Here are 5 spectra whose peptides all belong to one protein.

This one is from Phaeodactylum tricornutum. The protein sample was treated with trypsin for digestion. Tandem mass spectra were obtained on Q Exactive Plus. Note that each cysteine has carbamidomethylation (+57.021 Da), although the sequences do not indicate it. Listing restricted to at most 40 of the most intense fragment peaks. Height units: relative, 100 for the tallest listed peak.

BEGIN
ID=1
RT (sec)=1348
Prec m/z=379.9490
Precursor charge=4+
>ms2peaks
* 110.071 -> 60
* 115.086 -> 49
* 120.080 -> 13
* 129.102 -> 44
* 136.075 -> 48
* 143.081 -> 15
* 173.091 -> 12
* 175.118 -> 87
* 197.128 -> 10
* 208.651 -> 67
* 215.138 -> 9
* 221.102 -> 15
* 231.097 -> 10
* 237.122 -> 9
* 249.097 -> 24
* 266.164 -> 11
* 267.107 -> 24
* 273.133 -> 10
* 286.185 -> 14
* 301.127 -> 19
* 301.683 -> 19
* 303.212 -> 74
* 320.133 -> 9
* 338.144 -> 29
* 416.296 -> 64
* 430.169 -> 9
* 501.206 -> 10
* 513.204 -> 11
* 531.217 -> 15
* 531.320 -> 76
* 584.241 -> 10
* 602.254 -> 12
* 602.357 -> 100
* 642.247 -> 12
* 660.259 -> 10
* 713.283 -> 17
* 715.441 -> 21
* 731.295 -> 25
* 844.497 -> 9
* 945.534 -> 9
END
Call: AAEHYTEIADIKR (0.99)
Fragment ions:
110.07 → H immonium
115.09 → a2
136.08 → Y immonium
143.08 → b2
175.12 → y1
208.65 → y3++
231.10 → int(TE)
249.10 → int(EH-H2O)
266.16 → y4++
267.11 → int(EH)
273.13 → int(HY-CO)
286.19 → y2-NH3
301.13 → int(HY)
301.68 → y5++
303.21 → y2
320.13 → int(AEH-H2O)
338.14 → int(AEH)
416.30 → y3
430.17 → int(EHY)
501.21 → int(AEHY)
531.22 → int(EHYT)
531.32 → y4
602.36 → y5
715.44 → y6
945.53 → y8

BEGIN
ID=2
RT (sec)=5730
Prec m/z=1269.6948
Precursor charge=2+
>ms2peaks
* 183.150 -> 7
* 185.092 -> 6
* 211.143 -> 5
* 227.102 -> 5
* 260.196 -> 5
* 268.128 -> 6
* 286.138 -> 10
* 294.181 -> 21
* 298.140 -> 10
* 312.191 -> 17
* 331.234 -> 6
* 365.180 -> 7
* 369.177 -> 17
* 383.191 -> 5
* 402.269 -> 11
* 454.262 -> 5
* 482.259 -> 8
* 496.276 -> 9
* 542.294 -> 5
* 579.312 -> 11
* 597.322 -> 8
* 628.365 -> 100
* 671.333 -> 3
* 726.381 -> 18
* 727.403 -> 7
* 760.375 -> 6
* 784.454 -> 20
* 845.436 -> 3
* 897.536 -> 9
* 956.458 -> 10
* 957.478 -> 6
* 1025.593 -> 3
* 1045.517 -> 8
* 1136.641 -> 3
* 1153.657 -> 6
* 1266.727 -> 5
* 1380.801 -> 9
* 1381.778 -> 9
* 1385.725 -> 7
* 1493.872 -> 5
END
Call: [Acetyl]-AATPITFTEALNLQQLGVPEAAIK (0.99)
Fragment ions:
183.15 → int(PI-CO)
185.09 → b2
211.14 → int(PI)
227.10 → int(PE)
260.20 → y2
268.13 → b3-H2O
286.14 → b3
294.18 → int(TPI-H2O)
298.14 → int(PEA)
312.19 → int(TPI)
331.23 → y3
365.18 → b4-H2O
369.18 → int(PEAA)
383.19 → b4
402.27 → y4
482.26 → int(PEAAI)
496.28 → b5
579.31 → b6-H2O
597.32 → b6
628.37 → y6
726.38 → b7-H2O
784.45 → y8
845.44 → b8
897.54 → y9
956.46 → b9-H2O
1025.59 → y10
1045.52 → b10
1153.66 → y11
1266.73 → y12
1385.73 → b13
1493.87 → y14

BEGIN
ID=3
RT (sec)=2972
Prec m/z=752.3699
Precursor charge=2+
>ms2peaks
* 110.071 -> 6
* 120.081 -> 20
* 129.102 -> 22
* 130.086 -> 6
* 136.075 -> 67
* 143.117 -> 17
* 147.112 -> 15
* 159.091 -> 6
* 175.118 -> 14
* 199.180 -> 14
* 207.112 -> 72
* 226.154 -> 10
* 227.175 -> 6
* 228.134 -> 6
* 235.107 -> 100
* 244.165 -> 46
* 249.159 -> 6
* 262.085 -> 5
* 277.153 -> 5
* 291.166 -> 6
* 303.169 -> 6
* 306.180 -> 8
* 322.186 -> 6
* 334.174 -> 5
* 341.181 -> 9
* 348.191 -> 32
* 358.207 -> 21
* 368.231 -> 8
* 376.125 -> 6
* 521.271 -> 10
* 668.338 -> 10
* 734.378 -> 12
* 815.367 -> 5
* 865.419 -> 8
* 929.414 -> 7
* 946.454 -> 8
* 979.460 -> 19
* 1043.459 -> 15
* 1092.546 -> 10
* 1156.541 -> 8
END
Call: AYLLNNM[Oxidation]FYNPK (0.99)
Fragment ions:
120.08 → F immonium
129.10 → y1-H2O
130.09 → y1-NH3
136.08 → Y immonium
147.11 → y1
199.18 → int(LL-CO)
207.11 → a2
226.15 → y2-H2O
227.18 → int(LL)
228.13 → int(LN)
235.11 → b2
244.17 → y2
249.16 → int(YL-CO)
262.09 → int(NM[Oxidation])
277.15 → int(YL)
341.18 → y3-NH3
348.19 → b3
358.21 → y3
376.13 → int(NNM[Oxidation])
521.27 → y4
668.34 → y5
815.37 → y6
865.42 → y7-CH4SO
929.41 → y7
979.46 → y8-CH4SO
1043.46 → y8
1092.55 → y9-CH4SO
1156.54 → y9

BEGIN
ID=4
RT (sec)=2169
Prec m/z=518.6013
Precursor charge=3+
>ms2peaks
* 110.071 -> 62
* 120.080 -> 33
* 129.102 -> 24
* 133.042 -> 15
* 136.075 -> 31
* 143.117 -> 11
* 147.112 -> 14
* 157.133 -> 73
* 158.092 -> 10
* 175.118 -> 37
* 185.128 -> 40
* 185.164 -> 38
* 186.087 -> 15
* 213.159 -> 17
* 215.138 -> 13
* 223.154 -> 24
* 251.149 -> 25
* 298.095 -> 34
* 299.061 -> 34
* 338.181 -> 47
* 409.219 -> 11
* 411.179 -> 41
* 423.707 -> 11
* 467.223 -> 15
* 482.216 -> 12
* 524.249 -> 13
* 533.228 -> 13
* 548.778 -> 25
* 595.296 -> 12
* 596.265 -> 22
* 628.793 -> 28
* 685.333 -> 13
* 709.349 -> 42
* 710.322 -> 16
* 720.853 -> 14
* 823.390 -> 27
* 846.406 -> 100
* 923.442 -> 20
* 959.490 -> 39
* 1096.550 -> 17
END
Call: LALCHIHLEEYR (0.99)
Fragment ions:
110.07 → H immonium
133.04 → C(cam) immonium
136.08 → Y immonium
157.13 → a2
158.09 → y1-NH3
175.12 → y1
185.13 → b2
223.15 → int(HI-CO)
251.15 → int(HI)
298.10 → int(CH)
338.18 → y2
411.18 → int(LCH)
423.71 → y6++
467.22 → y3
482.22 → int(ALCH)
548.78 → y8++
595.30 → b5
596.27 → y4
628.79 → y9++
685.33 → y10++
709.35 → y5
720.85 → y11++
846.41 → y6
959.49 → y7
1096.55 → y8

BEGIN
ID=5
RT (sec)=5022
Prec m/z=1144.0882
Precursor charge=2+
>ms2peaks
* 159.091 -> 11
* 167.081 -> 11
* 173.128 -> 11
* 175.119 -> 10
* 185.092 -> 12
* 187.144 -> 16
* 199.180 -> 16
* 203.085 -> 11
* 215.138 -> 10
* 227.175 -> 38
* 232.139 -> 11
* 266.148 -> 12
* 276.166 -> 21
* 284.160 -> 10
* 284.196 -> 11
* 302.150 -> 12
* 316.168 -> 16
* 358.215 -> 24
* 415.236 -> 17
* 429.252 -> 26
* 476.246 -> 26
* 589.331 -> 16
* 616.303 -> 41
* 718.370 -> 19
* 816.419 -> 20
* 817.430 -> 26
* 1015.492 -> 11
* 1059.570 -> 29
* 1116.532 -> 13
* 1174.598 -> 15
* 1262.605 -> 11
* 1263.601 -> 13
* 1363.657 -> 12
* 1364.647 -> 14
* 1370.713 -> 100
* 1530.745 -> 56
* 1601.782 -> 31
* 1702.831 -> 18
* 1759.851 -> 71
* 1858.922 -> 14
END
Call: LLMAVGTACPVDELVEIAETR (0.99)
Fragment ions:
175.12 → y1
199.18 → a2
203.09 → int(MA)
227.18 → b2
276.17 → y2
302.15 → int(MAV)
316.17 → int(LMA)
358.22 → b3
415.24 → int(LMAV)
429.25 → b4
476.25 → y4
589.33 → y5
718.37 → y6
1059.57 → y9
1174.60 → y10
1370.71 → y12
1530.75 → y13
1601.78 → y14
1702.83 → y15
1759.85 → y16
1858.92 → y17

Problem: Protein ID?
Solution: Clathrin heavy chain (CHC, B7G4Y3).